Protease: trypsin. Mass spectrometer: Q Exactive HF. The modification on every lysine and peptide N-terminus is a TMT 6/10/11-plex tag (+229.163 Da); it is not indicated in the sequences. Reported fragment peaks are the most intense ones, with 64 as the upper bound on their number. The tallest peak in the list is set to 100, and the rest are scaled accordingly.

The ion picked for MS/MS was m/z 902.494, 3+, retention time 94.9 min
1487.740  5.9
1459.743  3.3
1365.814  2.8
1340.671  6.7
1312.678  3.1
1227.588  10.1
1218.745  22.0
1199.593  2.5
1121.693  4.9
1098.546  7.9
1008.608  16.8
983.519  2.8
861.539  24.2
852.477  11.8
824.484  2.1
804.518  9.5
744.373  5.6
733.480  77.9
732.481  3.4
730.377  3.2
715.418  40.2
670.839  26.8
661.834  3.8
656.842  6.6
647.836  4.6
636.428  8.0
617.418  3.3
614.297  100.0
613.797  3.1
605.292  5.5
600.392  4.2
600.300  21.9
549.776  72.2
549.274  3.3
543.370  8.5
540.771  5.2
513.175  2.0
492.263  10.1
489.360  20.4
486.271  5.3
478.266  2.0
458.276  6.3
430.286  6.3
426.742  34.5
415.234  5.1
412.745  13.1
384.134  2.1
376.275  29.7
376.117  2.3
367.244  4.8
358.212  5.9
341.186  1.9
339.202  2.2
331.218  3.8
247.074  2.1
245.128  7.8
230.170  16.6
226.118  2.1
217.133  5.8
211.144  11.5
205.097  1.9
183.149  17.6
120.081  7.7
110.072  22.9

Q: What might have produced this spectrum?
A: TVIGDHMDELFPLFGAPFLK [0.99]

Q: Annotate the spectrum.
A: b9(2+) = 614.30 | y4 = 733.48 | b8(2+) = 549.78 | b5 = 715.42 | b6(2+) = 426.74 | y1 = 376.28 | b10(2+) = 670.84 | y6 = 861.54 | imm(H) = 110.07 | y9 = 1218.75 | y2 = 489.36 | PL-CO internal = 183.15 | y7 = 1008.61 | tag ion = 230.17 | b6 = 852.48 | PL internal = 211.14 | b9 = 1227.59 | b7(2+) = 492.26 | y5 = 804.52 | b3 = 543.37 | y3 = 636.43 | b8 = 1098.55 | FP internal = 245.13 | imm(F) = 120.08 | b10 = 1340.67 | b2 = 430.29 | b11 = 1487.74 | LFP internal = 358.21 | FP-CO internal = 217.13 | b11(2+) = 744.37 | b9-H2O(2+) = 605.29 | PLFGA internal = 486.27 | b8-H2O(2+) = 540.77 | PLFG internal = 415.23 | y8 = 1121.69 | y4(2+) = 367.24 | b4 = 600.39 | b10-H2O(2+) = 661.83 | b1 = 331.22 | a11 = 1459.74 | a10 = 1312.68 | y10 = 1365.81 | b7 = 983.52 | a9 = 1199.59 | MDE internal = 376.12 | DHM internal = 384.13 | GAP internal = 226.12 | a6 = 824.48 | MD internal = 247.07 | HMDE internal = 513.18 | FG internal = 205.10

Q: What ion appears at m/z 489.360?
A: You are looking at y2 at m/z 489.360, which corresponds to the last 2 residues (LK), charge 1+.

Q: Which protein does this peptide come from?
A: Carboxylic ester hydrolase (LOC100051065, A0A3Q2LAR7), residues 461 to 480.

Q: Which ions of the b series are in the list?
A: b1, b2, b3, b4, b5, b6, b7, b8, b9, b10 and b11.